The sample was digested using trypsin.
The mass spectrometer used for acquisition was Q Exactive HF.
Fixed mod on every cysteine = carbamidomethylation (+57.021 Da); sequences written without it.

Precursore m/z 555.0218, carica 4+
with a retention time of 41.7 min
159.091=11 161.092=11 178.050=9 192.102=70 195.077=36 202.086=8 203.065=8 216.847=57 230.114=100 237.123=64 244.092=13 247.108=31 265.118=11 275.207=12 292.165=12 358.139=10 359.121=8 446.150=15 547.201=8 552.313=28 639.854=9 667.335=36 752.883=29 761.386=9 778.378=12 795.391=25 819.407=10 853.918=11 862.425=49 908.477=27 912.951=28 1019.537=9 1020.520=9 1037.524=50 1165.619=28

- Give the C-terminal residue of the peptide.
  That is lysine (K).

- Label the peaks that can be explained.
  275.207: y2; 552.313: y4; 667.335: y5; 795.391: y6; 908.477: y7; 1037.524: y8; 1165.619: y9; 639.854: y10^2; 862.425: y14^2; 912.951: y15^2; 230.114: b2; 778.378: y6-NH3; 752.883: y12-NH3^2; 853.918: y14-NH3^2; 203.065: internal SD; 237.123: internal YT-CO; 244.092: internal DQ; 247.108: internal YT-H2O; 265.118: internal YT; 292.165: internal YK; 359.121: internal DQD; 446.150: internal SDQD

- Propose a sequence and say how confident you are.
  TQYTSDQDLKELQDNYKK [0.99]

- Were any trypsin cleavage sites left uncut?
  Missed cleavages: 2; C-terminal to K10 and K17.